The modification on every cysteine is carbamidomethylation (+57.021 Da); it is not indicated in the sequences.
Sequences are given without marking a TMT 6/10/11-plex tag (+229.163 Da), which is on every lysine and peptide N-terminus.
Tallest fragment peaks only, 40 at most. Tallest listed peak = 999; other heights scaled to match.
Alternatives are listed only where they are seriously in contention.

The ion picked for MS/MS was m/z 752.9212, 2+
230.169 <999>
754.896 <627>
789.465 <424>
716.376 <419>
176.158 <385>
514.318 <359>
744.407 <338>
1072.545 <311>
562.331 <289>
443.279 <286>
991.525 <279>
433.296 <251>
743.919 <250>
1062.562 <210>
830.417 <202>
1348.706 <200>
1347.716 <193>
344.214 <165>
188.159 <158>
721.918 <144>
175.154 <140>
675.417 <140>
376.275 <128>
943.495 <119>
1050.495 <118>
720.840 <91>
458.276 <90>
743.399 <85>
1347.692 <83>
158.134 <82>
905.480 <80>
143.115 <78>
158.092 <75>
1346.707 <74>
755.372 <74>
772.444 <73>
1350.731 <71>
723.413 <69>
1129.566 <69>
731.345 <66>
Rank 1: NVASDNIEGK, probability 0.99
Mass error: -1.3 ppm
Share of listed intensity explained: 61%
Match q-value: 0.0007
Source protein: Ribosome production factor 2 homolog (HaLaN_15038, A0A699Z9I0)
Location: 199-208
Neutral mass: 1503.828 Da
Order taken from the database: S4-D5
Identified fragments: 376.275: y1; 433.296: y2; 675.417: y4; 789.465: y5; 991.525: y7; 1062.562: y8; 344.214: b1; 443.279: b2; 514.318: b3; 716.376: b5; 830.417: b6; 943.495: b7; 1072.545: b8; 1129.566: b9; 772.444: y5-NH3; 743.919: prec-H2O(2+); 744.407: prec-NH3(2+); 230.169: cleaved tag

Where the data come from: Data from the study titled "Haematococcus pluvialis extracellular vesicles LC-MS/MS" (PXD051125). Experimental condition: organism: Haematococcus pluvialis; material: extracellular vesicles from culture medium; treatment: high light (350 µmol/m2/s) and sodium acetate (45 mM) stress; extract: exosome protein extraction kit, tryptic peptides; method: TMT labelling, HPLC fractionation, LC-MS/MS. The proteins had been digested by trypsin.